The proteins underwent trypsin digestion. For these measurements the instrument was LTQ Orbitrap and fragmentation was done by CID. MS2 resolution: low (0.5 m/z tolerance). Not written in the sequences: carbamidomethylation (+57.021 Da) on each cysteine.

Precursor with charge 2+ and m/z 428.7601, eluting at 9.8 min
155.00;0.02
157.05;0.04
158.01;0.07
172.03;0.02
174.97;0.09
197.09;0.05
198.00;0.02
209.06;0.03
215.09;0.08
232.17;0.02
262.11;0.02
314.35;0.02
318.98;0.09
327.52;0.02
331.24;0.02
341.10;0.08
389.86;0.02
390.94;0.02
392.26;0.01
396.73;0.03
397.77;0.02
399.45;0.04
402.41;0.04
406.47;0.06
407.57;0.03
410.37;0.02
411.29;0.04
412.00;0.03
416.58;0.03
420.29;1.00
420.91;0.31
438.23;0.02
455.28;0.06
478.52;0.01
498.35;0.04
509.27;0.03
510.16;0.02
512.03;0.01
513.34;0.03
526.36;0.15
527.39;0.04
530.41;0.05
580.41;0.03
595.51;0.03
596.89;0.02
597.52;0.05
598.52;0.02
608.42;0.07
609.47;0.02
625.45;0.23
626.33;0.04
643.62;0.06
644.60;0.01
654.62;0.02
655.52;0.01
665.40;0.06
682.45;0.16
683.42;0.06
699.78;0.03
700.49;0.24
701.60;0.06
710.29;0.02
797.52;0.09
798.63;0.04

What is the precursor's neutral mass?
Neutral mass: 855.506 Da; formula: (m/z − 1.00728) × 2.

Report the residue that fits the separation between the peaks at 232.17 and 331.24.
The interval measures 99.07 and matches valine (V), residue mass 99.07.

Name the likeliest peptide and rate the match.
{"RGIQAVGR": "very strong"}

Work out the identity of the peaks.
b2-NH3	197.09
y2	232.17
y3	331.24
b4-NH3	438.23
b4	455.28
a5	498.35
b5-NH3	509.27
y5-NH3	513.34
b5	526.36
b5 13C	527.39
y5	530.41
b6-NH3	608.42
b6-NH3 13C	609.47
b6	625.45
b7-NH3	665.40
b7	682.45
y7	700.49
y7 13C	701.60